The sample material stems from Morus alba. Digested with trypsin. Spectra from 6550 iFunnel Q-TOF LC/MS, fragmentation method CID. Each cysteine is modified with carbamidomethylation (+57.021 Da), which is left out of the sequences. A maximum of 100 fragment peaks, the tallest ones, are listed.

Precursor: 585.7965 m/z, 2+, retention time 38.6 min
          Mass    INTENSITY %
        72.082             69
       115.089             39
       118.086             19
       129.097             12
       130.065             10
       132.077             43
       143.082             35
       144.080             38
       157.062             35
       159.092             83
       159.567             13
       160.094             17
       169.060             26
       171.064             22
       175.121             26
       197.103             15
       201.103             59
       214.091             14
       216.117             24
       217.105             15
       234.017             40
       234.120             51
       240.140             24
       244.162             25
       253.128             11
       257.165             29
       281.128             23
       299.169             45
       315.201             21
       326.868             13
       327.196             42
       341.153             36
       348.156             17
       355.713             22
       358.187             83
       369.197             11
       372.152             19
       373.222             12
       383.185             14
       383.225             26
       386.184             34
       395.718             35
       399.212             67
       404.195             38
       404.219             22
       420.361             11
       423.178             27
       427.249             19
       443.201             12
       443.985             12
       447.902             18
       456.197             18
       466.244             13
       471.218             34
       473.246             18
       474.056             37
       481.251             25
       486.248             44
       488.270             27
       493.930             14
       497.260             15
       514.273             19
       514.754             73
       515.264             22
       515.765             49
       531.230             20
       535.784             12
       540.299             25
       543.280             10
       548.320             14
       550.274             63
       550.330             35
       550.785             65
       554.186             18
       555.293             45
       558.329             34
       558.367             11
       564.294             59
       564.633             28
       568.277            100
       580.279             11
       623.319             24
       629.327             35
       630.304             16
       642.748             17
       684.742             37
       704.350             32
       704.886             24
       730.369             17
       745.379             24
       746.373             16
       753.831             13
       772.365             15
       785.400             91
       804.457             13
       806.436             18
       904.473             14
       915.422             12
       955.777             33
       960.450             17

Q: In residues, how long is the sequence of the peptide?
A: 11 amino acid residues.

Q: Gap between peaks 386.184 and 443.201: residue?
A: Gap: 57.017 | Match: glycine (G) | Residue mass: 57.021

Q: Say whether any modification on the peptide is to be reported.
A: No, nothing to report.

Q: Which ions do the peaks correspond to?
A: y1 (175.121) | y3 (399.212) | y5 (629.327) | y7 (785.400) | y8++ (486.248) | y9++ (514.754) | y10++ (550.274) | b2 (143.082) | b4 (386.184) | b5 (443.201) | y4-NH3 (481.251) | a4 (358.187) | V immonium (72.082) | W immonium (159.092) | W immonium isotope (160.094)

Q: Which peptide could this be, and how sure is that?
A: AAGWGVMVSHR
Probability correct: 0.99

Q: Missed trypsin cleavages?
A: Zero missed sites.

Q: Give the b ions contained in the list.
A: b2, b4 and b5.

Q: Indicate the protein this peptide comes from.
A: Enolase 1 (ENO1, P00924, Saccharomyces cerevisiae), residues 365 to 375; it is shared, with other genes numbering 1.